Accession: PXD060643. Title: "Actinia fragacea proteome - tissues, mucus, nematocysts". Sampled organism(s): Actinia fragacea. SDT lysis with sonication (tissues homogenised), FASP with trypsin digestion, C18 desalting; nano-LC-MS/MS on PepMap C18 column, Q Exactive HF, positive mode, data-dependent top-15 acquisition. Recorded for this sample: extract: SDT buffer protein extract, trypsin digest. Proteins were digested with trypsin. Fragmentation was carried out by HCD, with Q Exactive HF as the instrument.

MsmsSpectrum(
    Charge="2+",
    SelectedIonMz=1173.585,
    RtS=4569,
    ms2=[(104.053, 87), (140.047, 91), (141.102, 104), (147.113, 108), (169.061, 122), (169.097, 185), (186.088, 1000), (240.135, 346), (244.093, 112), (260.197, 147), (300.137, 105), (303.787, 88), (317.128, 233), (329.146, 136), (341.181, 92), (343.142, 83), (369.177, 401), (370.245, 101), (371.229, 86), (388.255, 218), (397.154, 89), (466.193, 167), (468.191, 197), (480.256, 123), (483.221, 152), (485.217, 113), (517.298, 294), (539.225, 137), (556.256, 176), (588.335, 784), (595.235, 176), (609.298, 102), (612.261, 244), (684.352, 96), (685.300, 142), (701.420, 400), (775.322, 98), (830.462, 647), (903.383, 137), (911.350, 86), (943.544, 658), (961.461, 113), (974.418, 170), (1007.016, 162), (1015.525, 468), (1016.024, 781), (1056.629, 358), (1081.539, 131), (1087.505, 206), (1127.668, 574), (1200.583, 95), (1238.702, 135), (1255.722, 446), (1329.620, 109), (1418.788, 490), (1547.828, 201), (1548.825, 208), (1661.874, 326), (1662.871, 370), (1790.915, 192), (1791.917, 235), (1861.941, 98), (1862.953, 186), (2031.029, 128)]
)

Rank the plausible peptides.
{"ANMPAAENEYQAIIEIAEQIK": "99%"}

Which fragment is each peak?
186.088 (b2) | 588.335 (y5) | 1016.024 (y18^2+i) | 943.544 (y8) | 830.462 (y7) | 1127.668 (y10) | 1418.788 (y12) | 1015.525 (y18^2) | 1255.722 (y11) | 369.177 (internal-PAAE) | 701.420 (y6) | 1662.871 (y14+i) | 1056.629 (y9) | 240.135 (internal-PAA) | 1661.874 (y14) | 517.298 (y4) | 612.261 (internal-PAAENE) | 1791.917 (y15+i) | 317.128 (b3) | 388.255 (y3) | 1548.825 (y13+i) | 1547.828 (y13) | 468.191 (b5-NH3) | 1790.915 (y15) | 1862.953 (y16+i) | 169.097 (internal-PA) | 556.256 (b6) | 1007.016 (y18-NH3^2) | 483.221 (internal-PAAEN) | 260.197 (y2) | 685.300 (b7) | 539.225 (b6-NH3) | 329.146 (internal-AEQ) | 1238.702 (y11-NH3) | 169.061 (b2-NH3) | 485.217 (b5) | 244.093 (internal-EN) | 147.113 (y1) | 300.137 (internal-MPA) | 141.102 (internal-PA-CO) | 370.245 (y3-H2O) | 1861.941 (y16) | 397.154 (b4-NH3) | 104.053 (immonium M) | 371.229 (y3-NH3) | 911.350 (b9-NH3) | 343.142 (internal-NMP)

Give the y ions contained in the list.
y1, y2, y3, y4, y5, y6, y7, y8, y9, y10, y11, y12, y13, y14, y15, y16 and y18.

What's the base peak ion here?
Peak at m/z 186.088, assigned b2: the first 2 residues (AN), charge 1+.